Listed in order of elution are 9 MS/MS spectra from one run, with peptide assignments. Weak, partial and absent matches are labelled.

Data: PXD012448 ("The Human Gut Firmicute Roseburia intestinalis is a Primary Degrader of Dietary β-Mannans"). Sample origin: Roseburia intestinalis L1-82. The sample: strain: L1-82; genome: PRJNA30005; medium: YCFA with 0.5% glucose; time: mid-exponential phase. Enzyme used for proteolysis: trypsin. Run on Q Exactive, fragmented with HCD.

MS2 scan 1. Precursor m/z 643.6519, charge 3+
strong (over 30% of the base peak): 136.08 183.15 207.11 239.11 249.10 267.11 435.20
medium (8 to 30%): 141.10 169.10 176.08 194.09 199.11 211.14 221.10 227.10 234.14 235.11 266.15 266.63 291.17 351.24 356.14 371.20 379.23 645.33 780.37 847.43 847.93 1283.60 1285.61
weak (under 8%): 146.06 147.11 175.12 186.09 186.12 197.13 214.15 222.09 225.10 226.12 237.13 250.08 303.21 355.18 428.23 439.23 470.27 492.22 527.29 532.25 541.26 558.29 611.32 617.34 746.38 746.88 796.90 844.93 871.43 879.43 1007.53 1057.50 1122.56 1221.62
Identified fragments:
imm Y	136.08
y1+	175.12
a2+	207.11
b2+	235.11
y2+	303.21
y10++	611.32
y13++	746.38
y13++ iso1	746.88
y6+	780.37
y14++	796.90
y15++	847.43
y15++ iso1	847.93
y7+	879.43
y8+	1007.53
y9+	1122.56
y10+	1221.62
Suggested sequence: AYTTGNVVDKVTC[+57.0215]SEKR picked at isotope +1
Assignment confidence: moderate, 80%
Next best: AYTTGN[+0.9840]VVDKVTC[+57.0215]SEKR - very weak, 10%
Protein: Carbamoyl phosphate synthase small chain (carA, C7G588)

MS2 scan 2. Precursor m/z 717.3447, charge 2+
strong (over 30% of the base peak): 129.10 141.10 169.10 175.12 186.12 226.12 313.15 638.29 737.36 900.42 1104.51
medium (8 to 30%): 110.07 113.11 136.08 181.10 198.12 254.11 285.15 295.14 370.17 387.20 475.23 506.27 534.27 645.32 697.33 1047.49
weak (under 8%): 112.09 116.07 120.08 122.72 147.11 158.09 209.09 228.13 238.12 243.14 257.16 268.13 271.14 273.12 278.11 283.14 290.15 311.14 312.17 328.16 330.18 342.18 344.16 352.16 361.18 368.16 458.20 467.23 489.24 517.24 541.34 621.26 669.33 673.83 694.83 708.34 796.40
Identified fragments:
imm R-NH3	112.09
imm F	120.08
imm Y	136.08
y1-NH3+	158.09
y1+	175.12
int. GK[+57.0215]	243.14
y2-NH3+	273.12
int. YN	278.11
int. FY-CO	283.14
y2+	290.15
int. FY	311.14
b3-H2O+	312.17
b3-NH3+	313.15
b3+	330.18
y3-NH3+	344.16
y3+	361.18
int. GFY	368.16
b4-NH3+	370.17
b4+	387.20
y4-NH3+	458.20
int. GFYV	467.23
y4+	475.23
a5+	506.27
b5-NH3+	517.24
b5+	534.27
y5-NH3+	621.26
y5+	638.29
y10++	645.32
a6+	669.33
y11++	673.83
b6+	697.33
parent-H2O++	708.34
y6+	737.36
b7+	796.40
y7+	900.42
y8+	1047.49
y9+	1104.51
Suggested sequence: SGK[+57.0215]GFYVYNADR
Assignment confidence: moderate, 65%
Next best: [+57.0215]-SGKGFYVYNADR - very weak, 10%; other - very weak, 25%

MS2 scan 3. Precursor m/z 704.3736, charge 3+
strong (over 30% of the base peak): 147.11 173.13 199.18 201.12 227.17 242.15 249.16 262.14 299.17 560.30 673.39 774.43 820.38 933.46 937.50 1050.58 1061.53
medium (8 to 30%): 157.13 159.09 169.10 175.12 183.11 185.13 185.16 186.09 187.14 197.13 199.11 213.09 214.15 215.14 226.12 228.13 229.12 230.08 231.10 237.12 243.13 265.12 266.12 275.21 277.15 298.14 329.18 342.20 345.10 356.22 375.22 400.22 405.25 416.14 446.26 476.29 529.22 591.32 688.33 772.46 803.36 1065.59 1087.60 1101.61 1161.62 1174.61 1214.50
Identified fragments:
y1+	147.11
y2+	262.14
int. INA	299.17
int. TIN	329.18
int. DNN[+0.9840]	345.10
y3+	375.22
int. TINA	400.22
b3+	405.25
int. ADNN[+0.9840]	416.14
y4+	446.26
b4+	476.29
y5+	560.30
b5+	591.32
y6+	673.39
b6-NH3+	688.33
y7+	774.43
b7-NH3+	803.36
b7+	820.38
b8+	933.46
y8+	937.50
y9+	1050.58
b9+	1061.53
y10-NH3+	1161.62
b10+	1174.61
Suggested sequence: KYIADNN[+0.9840]IQLYTINAIDK
Assignment confidence: moderate, 70%
Next best: KYIADN[+0.9840]NIQLYTINAIDK - very weak, 25%
Protein: Pyruvate:ferredoxin oxidoreductase (nifJ, C7GD83)

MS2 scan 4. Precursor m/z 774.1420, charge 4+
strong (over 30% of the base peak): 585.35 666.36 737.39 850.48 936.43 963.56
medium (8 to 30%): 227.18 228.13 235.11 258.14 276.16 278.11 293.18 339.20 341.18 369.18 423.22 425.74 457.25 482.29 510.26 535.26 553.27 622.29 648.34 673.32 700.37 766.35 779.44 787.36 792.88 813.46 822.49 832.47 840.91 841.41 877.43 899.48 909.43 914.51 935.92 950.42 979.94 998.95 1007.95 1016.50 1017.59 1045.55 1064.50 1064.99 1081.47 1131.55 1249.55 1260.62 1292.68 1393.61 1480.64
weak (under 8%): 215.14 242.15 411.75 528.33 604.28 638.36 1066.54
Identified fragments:
int. LL	227.18
int. SF	235.11
b3+	258.14
y2+	276.16
int. YN	278.11
int. GSPV	341.18
y3+	423.22
b9++	425.74
b10++	482.29
y4+	510.26
b6-H2O+	535.26
b6+	553.27
a7+	638.36
b7-H2O+	648.34
b7+	666.36
y5+	673.32
b8+	779.44
y6+	787.36
a9+	822.49
b9-H2O+	832.47
b9+	850.48
y17++	935.92
y17++ iso1	936.43
y7+	950.42
b10+	963.56
y19-H2O++	998.95
y19++	1007.95
y20++	1064.50
y20++ iso1	1064.99
y8+	1081.47
y10+	1249.55
y24-H2O++	1260.62
y12+	1393.61
y13+	1480.64
Suggested sequence: ISGHTGLLALIGSPVGHSGSPAMYNYSFEK picked at isotope +3
Assignment confidence: very strong, 99%
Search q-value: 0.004

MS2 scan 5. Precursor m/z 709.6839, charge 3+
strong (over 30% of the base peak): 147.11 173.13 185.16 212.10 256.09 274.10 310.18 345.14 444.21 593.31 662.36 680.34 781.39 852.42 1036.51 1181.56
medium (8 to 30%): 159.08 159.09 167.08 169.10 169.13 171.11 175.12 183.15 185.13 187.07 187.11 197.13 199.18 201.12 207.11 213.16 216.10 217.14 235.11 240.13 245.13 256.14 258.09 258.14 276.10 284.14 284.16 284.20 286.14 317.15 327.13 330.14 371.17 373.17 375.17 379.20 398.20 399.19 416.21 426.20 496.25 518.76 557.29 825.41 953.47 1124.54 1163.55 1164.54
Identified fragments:
y1+	147.11
b2+	159.08
imm W	159.09
int. AV	171.11
int. SI-CO	173.13
int. VL-CO	185.16
int. DA	187.07
int. SI	201.12
int. VL	213.16
int. NT	216.10
int. LM-CO	217.14
int. GSI-H2O	240.13
int. LM	245.13
b3-H2O+	256.09
int. PW-CO	256.14
int. MGS-H2O	258.09
int. GSI	258.14
b3+	274.10
int. MGS	276.10
int. PW	284.14
int. AVL	284.20
int. DAV	286.14
y2+	310.18
a4+	317.15
b4-H2O+	327.13
int. GGNT	330.14
b4+	345.14
int. SPW	371.17
int. SDAV	373.17
a5+	416.21
b5-H2O+	426.20
b5+	444.21
y3+	496.25
b6+	557.29
y4+	593.31
y5+	680.34
y6+	781.39
y7+	852.42
y8+	953.47
y10+	1124.54
y11-H2O+	1163.55
y11-NH3+	1164.54
y11+	1181.56
Suggested sequence: ASDAVLMGSIGGNTATSPWYK picked at isotope +1
Assignment confidence: very strong, 99%
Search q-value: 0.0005

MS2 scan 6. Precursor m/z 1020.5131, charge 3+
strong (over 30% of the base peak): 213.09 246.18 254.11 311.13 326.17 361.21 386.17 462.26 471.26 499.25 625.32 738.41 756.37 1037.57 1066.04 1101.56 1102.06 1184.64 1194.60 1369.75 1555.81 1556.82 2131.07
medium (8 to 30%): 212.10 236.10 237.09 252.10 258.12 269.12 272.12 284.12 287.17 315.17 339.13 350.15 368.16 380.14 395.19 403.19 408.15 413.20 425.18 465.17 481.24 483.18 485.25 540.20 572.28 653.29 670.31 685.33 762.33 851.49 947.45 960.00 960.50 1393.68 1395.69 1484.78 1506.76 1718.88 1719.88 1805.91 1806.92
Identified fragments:
int. NP	212.10
int. PD	213.09
y2+	246.18
b3-NH3+	252.10
int. PSS-H2O	254.11
int. WA	258.12
b3+	269.12
int. PSS	272.12
int. APD	284.12
int. SGGI	315.17
int. PDL	326.17
b4-NH3+	339.13
y3+	361.21
int. YTD	380.14
int. NPSS	386.17
int. PDLS	413.20
b5-H2O+	425.18
y4+	462.26
b6-NH3+	483.18
int. PSSGGI	499.25
b7-NH3+	540.20
y5+	625.32
b8-NH3+	653.29
b8+	670.31
y6+	738.41
y7+	851.49
y16++	960.00
y16++ iso1	960.50
y8+	1037.57
y18++	1066.04
y19++	1101.56
y19++ iso1	1102.06
y9+	1184.64
y20++	1194.60
y11+	1369.75
y12+	1484.78
y13+	1555.81
y13+ iso1	1556.82
y14+	1718.88
y14+ iso1	1719.88
y15+	1805.91
y15+ iso1	1806.92
y18+	2131.07
Suggested sequence: GNPSSGGIWAPDLSYADGKFWLIYTDVK picked at isotope +2
Assignment confidence: very strong, 98%
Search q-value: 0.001
Protein: Beta-xylosidase (xynB_2, C7GHZ8)

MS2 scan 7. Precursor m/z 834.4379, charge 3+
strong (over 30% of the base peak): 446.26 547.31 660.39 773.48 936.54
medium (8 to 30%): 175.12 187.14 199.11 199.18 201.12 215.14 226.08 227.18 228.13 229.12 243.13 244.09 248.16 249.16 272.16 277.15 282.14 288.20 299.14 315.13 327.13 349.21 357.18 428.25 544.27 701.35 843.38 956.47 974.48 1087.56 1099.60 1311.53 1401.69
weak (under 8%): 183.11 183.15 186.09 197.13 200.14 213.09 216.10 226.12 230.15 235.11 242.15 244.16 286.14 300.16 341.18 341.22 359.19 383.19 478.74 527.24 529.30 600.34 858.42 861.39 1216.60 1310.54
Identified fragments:
int. LS-H2O	183.11
int. NA	186.09
int. TL-CO	187.14
int. TL-H2O	197.13
int. TP	199.11
int. LL-CO	199.18
int. LS	201.12
int. TL	215.14
int. EN-CO	216.10
int. EN-H2O	226.08
int. LL	227.18
y2-H2O+	230.15
int. AY	235.11
int. LE	243.13
int. EN	244.09
a3+	244.16
y2+	248.16
int. YI-CO	249.16
b3+	272.16
int. YI	277.15
int. TPT-H2O	282.14
int. YY-CO	299.14
int. TPT	300.16
int. ENA	315.13
int. YY	327.13
b4-H2O+	341.18
y3+	349.21
int. LEN	357.18
b4+	359.19
y4-H2O+	428.25
y4+	446.26
b6-NH3+	527.24
y5-H2O+	529.30
b6+	544.27
y5+	547.31
y6+	660.39
y7+	773.48
b9-H2O+	843.38
b9+	861.39
y8+	936.54
b10-H2O+	956.47
b10+	974.48
b11+	1087.56
y9+	1099.60
b12+	1216.60
b14+	1401.69
Suggested sequence: TGLSNASETLLENAYYIITPTTK picked at isotope +1
Assignment confidence: very strong, 98%
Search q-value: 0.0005
Protein: Prephenate dehydrogenase (tyrA, C7GH92)

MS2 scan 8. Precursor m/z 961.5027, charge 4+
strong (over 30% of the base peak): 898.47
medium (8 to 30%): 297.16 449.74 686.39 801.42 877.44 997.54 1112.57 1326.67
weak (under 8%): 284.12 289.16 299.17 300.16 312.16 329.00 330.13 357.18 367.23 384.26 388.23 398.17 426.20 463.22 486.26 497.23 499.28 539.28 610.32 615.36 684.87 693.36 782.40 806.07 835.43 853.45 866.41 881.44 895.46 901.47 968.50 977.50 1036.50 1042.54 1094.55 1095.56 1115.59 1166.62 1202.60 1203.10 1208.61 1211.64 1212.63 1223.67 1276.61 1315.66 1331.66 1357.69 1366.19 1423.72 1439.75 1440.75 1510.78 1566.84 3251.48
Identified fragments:
int. PDA	284.12
y2+	289.16
int. PQA	297.16
int. ANI	299.17
int. AID	300.16
int. DVP	312.16
int. DVD	330.13
int. INE	357.18
y3+	388.23
int. PDAN	398.17
int. PQAE	426.20
y8++	449.74
int. DYAI	463.22
int. PQAEA	497.23
y9++	499.28
int. PQAEAL	610.32
y5+	615.36
y6+	686.39
b7-H2O+	693.36
y7+	801.42
b24+++	877.44
y8-NH3+	881.44
y8+	898.47
y9+	997.54
y10+	1112.57
y21++	1202.60
y21++ iso1	1203.10
y11+	1211.64
y12+	1326.67
y13+	1439.75
y13+ iso1	1440.75
y14+	1510.78
Suggested sequence: TIPQAEALTAALEKINEKMDYAIDVDVPDANIVNR picked at isotope +2
Assignment confidence: moderate, 65%
Next best: TIPQAEALTAALEKIN[+0.9840]EKMDYAIDVDVPDANIVNR picked at isotope +1 - very weak, 25%
Protein: Adenylate kinase (adk, C7GCY3)

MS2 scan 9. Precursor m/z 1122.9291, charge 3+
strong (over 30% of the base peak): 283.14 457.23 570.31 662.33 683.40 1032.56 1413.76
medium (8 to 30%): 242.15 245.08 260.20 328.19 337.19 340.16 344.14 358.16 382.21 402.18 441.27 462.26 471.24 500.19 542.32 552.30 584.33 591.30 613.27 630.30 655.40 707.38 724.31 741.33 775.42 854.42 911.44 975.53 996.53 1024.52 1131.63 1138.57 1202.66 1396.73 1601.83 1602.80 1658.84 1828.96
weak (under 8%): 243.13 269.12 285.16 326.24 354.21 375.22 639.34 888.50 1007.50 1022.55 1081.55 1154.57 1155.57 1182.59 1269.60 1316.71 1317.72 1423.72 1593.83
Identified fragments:
int. LQ	242.15
int. EI	243.13
int. DE	245.08
y2+	260.20
int. PNG	269.12
int. PNA	283.14
int. NAV	285.16
b3+	326.24
int. IVD	328.19
int. PNGA	340.16
int. VDE	344.14
int. DEI	358.16
y3+	375.22
int. IPNG	382.21
int. C[+57.0215]LQ	402.18
b4+	441.27
int. IVDE	457.23
y4+	462.26
int. PNGAC[+57.0215]	500.19
a5+	542.32
b5-H2O+	552.30
b5+	570.31
y5+	591.30
int. PNGAC[+57.0215]L	613.27
a6+	655.40
y6+	662.33
b6+	683.40
y14++	707.38
y7+	775.42
y8+	888.50
y9+	975.53
b10+	1022.55
y10+	1032.56
y11+	1131.63
b11+	1182.59
y12+	1202.66
y13+	1316.71
y13+ iso1	1317.72
y14-NH3+	1396.73
y14+	1413.76
b13+	1423.72
b15+	1593.83
y16+	1601.83
y17+	1658.84
y19+	1828.96
Suggested sequence: LIVDEIPNGAC[+57.0215]LQLGIGGMPNAVGSLIAESDLK picked at isotope +2
Assignment confidence: very strong, 99%
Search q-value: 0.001